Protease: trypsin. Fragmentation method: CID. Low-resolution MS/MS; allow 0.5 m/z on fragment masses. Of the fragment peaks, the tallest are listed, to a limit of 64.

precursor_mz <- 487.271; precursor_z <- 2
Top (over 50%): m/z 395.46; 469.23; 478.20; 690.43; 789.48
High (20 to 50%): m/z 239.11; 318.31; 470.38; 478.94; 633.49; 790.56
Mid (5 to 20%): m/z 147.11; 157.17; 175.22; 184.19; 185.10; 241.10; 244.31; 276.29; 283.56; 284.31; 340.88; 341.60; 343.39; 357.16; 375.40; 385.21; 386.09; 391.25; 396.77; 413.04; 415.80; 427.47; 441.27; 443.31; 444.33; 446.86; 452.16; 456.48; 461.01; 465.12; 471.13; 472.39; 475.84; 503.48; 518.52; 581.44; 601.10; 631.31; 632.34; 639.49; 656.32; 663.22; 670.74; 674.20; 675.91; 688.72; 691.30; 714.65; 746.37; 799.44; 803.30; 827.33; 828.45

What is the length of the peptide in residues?
Number of residues: 10.

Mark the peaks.
y8 = 789.48, y8^2 = 395.46, y7 = 690.43, parent-H2O^2 = 478.20, y8 13C = 790.56, y6 = 633.49, y3 = 318.31, y7 13C = 691.30, b2 = 185.10, b9 = 827.33, b7 = 656.32, a2 = 157.17, y5 = 518.52, b5 = 456.48, a9 = 799.44, y2-NH3 = 244.31, y1 = 147.11

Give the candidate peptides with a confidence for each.
ALVGDTVGNK
P(correct): 99%

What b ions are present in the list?
b2, b5, b7 and b9.

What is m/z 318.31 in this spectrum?
That peak, m/z 318.31, is y3: the last 3 residues (GNK), charge 1+.